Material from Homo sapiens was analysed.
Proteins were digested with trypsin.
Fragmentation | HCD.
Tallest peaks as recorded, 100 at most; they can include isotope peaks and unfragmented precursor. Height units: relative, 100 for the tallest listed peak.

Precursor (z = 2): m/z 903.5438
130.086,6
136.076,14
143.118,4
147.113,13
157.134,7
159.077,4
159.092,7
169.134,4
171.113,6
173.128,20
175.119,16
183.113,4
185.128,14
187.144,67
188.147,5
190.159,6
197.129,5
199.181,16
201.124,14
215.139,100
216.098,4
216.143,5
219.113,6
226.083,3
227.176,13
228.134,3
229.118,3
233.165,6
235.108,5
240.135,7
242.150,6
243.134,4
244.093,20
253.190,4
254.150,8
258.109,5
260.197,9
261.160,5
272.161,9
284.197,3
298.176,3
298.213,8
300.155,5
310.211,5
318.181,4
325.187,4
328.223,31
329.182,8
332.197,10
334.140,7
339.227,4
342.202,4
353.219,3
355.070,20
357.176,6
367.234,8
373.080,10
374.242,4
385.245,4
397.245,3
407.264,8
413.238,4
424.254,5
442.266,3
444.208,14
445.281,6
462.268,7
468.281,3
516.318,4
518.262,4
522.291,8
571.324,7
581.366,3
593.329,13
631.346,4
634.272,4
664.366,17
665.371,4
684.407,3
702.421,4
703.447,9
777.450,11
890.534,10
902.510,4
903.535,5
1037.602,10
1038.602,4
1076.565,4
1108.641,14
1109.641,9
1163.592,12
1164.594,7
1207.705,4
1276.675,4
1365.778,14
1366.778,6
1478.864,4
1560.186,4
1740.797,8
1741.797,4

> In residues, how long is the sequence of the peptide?
17 residues in total.

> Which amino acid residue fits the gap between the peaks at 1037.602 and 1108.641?
The two peaks differ by 71.039; this matches alanine (A), residue mass 71.037.

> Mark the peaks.
215.14 -> b2, 187.14 -> a2, 328.22 -> b3, 173.13 -> int(TV-CO), 664.37 -> y6, 199.18 -> int(LL-CO), 185.13 -> int(LA), 201.12 -> int(TV), 1108.64 -> y10, 1365.78 -> y13, 147.11 -> y1, 593.33 -> y5, 227.18 -> int(LL), 777.45 -> y7, 1037.60 -> y9, 332.20 -> int(AFL), 890.53 -> y8, 1109.64 -> y10 iso1, 272.16 -> int(LGT), 260.20 -> y2, 329.18 -> int(GTVA), 407.26 -> y3, 254.15 -> int(LGT-H2O), 522.29 -> y4, 298.21 -> int(LLA), 334.14 -> int(ADF), 157.13 -> int(LA-CO), 1366.78 -> y13 iso1, 171.11 -> int(LG), 130.09 -> y1-NH3, 233.17 -> int(FL-CO), 219.11 -> int(AF), 445.28 -> int(AFLL), 310.21 -> b3-H2O, 197.13 -> b2-H2O, 261.16 -> int(FL), 258.11 -> int(AAD), 216.14 -> b2 iso1, 188.15 -> a2 iso1, 143.12 -> int(LG-CO), 183.11 -> int(TV-H2O), 374.24 -> int(FLL), 1207.71 -> y11, 665.37 -> y6 iso1, 385.25 -> int(LLGT), 318.18 -> int(VAF), 1038.60 -> y9 iso1, 1478.86 -> y14, 159.08 -> int(GT), 581.37 -> b6-H2O, 284.20 -> int(LLG)

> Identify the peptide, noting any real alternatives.
1. TLLLGTVAFLLAADFLK (0.99)

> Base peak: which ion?
Peak m/z 215.139 -> b2: the first 2 residues (TL), charge 1+.

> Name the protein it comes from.
Cytochrome P450 2J2 (CYP2J2, P51589), residues 20 to 36.